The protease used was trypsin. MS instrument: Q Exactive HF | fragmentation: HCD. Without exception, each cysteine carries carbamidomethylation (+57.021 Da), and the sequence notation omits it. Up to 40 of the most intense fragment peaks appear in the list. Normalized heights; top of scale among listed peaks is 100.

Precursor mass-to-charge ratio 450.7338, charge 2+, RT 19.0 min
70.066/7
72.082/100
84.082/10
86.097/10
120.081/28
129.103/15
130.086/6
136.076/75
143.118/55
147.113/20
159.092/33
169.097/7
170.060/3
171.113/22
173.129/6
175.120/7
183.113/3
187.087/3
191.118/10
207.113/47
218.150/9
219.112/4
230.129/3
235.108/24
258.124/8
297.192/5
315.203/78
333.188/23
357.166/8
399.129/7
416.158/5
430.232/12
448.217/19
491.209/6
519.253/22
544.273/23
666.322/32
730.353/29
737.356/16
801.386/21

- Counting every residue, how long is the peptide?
  8 amino acid residues.

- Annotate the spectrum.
  72.082 is imm. V, 315.203 is y3, 143.118 is a2, 159.092 is imm. W, 730.353 is y6, 544.273 is y5, 171.113 is b2, 801.386 is y7, 147.113 is y1, 129.103 is y1-H2O, 430.232 is y4, 84.082 is imm. K-NH3, 218.150 is y2, 258.124 is AW internal, 357.166 is y6-NH3++, 70.066 is imm. P, 169.097 is PA internal, 130.086 is y1-NH3, 416.158 is WND internal, 297.192 is y3-H2O, 230.129 is AW-CO internal

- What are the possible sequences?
  VAWNDPAK
Confidence in the match: 99%
Further peaks fit a co-eluting peptide: YAFADASR, charge 2, m/z 450.72; its peaks: 175.120 is y1, 235.108 is b2, 333.188 is y3, 448.217 is y4, 519.253 is y5, 666.322 is y6, 737.356 is y7